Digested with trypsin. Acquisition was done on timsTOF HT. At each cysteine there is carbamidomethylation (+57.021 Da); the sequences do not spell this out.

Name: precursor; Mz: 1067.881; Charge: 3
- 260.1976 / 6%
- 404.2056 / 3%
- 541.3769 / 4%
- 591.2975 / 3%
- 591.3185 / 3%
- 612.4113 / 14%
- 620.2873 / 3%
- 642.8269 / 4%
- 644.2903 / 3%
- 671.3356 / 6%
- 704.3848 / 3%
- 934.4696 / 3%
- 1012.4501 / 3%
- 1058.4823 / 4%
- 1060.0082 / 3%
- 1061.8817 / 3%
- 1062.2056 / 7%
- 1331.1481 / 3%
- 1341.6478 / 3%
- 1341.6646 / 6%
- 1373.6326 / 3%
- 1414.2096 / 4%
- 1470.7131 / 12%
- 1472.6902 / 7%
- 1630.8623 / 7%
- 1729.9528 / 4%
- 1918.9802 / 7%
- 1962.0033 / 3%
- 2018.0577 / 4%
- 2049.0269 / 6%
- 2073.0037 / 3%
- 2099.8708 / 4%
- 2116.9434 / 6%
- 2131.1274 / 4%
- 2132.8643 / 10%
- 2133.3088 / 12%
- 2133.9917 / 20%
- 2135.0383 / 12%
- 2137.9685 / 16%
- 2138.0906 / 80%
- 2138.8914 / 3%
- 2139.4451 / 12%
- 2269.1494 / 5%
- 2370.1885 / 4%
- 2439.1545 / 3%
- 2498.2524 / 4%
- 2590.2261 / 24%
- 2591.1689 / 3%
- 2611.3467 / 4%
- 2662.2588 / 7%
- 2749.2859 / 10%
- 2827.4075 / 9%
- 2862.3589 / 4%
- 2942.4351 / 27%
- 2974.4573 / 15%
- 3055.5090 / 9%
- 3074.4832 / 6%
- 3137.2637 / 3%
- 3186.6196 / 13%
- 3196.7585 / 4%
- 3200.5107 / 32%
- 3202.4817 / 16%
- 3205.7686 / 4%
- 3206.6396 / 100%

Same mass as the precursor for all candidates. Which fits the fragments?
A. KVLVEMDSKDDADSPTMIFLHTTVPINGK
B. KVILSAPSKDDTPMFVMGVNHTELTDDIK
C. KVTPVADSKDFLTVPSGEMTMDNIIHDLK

(B)

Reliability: 0.99
Explained peaks:
y2: 260.20
y5: 591.30
y6: 704.38
y8: 934.47
y11²⁺: 642.83
y12: 1341.66
y12²⁺: 671.34
y13: 1472.69
y23: 2590.23
y24²⁺: 1331.15
y27: 2974.46
b5: 541.38
b6: 612.41
b15: 1630.86
b16: 1729.95
b20: 2131.13
b23: 2498.25
b24: 2611.35
b26: 2827.41
b26²⁺: 1414.21
b27: 2942.44
b28: 3055.51
p-H2O³⁺: 1061.88
p-NH3³⁺: 1062.21
PSKDDT internal: 644.29